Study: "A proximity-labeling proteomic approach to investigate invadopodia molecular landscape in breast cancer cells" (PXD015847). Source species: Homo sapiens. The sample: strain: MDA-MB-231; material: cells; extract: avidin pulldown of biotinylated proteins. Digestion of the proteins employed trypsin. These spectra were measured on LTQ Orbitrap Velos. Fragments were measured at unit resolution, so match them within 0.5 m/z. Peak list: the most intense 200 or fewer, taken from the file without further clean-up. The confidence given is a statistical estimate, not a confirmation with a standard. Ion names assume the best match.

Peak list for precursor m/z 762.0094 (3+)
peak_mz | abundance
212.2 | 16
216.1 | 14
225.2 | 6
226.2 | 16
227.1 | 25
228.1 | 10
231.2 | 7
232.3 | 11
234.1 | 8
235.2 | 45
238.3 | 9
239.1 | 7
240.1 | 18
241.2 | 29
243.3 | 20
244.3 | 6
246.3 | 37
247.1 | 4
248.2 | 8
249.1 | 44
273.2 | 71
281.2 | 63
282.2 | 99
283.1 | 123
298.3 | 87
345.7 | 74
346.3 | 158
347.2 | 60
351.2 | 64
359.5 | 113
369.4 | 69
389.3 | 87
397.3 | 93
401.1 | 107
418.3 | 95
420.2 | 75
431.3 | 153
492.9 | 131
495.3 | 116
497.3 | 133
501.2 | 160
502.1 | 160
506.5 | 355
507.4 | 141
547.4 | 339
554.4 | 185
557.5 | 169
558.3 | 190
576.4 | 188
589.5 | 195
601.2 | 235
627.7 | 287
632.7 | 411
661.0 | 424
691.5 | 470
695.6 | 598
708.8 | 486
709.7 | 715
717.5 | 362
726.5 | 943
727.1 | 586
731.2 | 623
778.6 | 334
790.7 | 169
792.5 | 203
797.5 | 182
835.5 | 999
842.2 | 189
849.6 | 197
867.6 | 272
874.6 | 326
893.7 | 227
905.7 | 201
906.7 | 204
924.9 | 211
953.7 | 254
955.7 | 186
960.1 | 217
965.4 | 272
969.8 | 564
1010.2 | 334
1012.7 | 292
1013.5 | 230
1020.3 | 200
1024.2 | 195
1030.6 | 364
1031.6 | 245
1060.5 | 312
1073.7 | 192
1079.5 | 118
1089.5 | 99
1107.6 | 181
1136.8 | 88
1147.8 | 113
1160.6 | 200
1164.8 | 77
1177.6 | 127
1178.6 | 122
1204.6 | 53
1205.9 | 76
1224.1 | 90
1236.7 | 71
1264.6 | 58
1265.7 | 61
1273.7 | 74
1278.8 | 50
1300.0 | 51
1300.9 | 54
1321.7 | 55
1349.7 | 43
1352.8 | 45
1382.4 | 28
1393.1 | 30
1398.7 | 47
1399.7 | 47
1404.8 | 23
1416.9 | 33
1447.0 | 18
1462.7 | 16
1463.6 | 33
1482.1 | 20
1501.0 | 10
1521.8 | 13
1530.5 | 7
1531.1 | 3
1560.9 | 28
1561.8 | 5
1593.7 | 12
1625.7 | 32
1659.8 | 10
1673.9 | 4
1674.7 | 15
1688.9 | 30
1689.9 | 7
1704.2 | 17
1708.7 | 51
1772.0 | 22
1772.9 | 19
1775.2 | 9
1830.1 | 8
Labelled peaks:
576.4	y6
691.5	y7 +D
346.3	y7 2+
778.6	y8 +S
835.5	y9 +G
1107.6	y12 +SGQ
554.4	y12 2+
709.7	y14 2+ +YF
960.1	y21 2+
212.2	b2 +(+57.02)-GP
495.3	b5 +GPE
1030.6	b12
1177.6	b13 +F
589.5	b13 2+
1264.6	b14 +S
632.7	b14 2+
1321.7	b15 +G
797.5	b18 2+ +QGS
1708.7	b19 +D
905.7	b20 2+ +T
969.8	b22 2+ +GA
1236.7	y13-H2O
1772.0	y20-H2O
1060.5	b24-H2O 2+
241.2	a3
418.3	y4 or y9 2+
1031.6	b12 13C
1772.9	y20-H2O 13C
Sequence: (+57.02)-GPGPEGGGGGSYFSGQGSDTGASLK
Probability correct: 0.40
Close rivals: GPGPE(+57.02)GGGGGSYFSGQGSDTGASLK (0.15); another sequence or form (0.45)
Precursor neutral mass: 2283.006 Da